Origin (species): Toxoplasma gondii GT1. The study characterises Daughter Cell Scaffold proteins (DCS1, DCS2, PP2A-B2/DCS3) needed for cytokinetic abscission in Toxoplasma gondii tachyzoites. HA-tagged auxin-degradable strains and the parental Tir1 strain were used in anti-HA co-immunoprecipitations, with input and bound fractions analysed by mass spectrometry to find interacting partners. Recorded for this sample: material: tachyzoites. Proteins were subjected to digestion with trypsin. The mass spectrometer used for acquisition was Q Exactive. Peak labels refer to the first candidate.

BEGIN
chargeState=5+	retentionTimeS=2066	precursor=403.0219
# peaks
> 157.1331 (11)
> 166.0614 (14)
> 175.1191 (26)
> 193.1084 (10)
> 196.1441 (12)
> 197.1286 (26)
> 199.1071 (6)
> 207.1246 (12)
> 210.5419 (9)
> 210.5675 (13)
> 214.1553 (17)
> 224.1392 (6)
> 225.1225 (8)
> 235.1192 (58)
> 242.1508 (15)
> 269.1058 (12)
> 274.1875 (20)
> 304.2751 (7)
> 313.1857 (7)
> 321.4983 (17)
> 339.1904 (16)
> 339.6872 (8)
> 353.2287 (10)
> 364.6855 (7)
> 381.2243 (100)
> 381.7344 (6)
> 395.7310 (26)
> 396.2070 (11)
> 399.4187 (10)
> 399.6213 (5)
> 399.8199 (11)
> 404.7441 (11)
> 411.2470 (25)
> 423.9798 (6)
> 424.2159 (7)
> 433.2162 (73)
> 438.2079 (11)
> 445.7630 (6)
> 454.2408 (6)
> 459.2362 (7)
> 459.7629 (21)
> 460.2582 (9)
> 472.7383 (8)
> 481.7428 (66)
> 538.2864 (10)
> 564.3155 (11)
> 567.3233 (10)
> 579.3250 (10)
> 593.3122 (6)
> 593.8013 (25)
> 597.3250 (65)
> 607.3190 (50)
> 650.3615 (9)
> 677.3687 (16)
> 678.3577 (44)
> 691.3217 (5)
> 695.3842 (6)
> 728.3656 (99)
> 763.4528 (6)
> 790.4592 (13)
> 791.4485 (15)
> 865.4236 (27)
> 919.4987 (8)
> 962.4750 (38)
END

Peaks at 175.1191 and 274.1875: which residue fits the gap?
The gap is 99.0684, which matches valine (V), residue mass 99.0684.

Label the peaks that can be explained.
175.12 → y1+
274.19 → y2+
411.25 → y3+
597.33 → y4+
728.37 → y5+
364.69 → y5++
865.42 → y6+
433.22 → y6++
962.48 → y7+
481.74 → y7++
321.50 → y7+++
538.29 → y8++
242.15 → b2+
695.38 → b6+
593.80 → y9-NH3++
224.14 → b2-H2O+
225.12 → b2-NH3+
381.22 → b3-NH3+
607.32 → b5-NH3+
677.37 → b6-H2O+
678.36 → b6-NH3+
339.19 → b6-H2O++
790.46 → b7-H2O+
791.45 → b7-NH3+
395.73 → b7-H2O++
919.50 → b8-NH3+
459.76 → b8-H2O++
460.26 → b8-NH3++
214.16 → a2+
399.42 → prec-H2O^5
399.62 → prec-NH3^5
207.12 → internal PH-CO
235.12 → internal PH
269.11 → internal HM
313.19 → internal ALQ
454.24 → internal RPEA
399.82 → prec-NH3^5 isotope

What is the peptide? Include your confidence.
{"QLRPEALQLPHMWHVR": "99%"}

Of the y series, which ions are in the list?
y1, y2, y3, y4, y5, y6, y7 and y8.

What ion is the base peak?
The signal at m/z 381.2243 corresponds to b3-NH3+, namely the first 3 residues (QLR), charge 1+ after loss of ammonia.

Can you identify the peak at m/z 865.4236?
The ion at m/z 865.4236 is y6+, corresponding to the last 6 residues (HMWHVR), charge 1+.

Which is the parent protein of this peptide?
Transmembrane protein (TGGT1_215980, A0A125YHJ3), residues 119 to 134.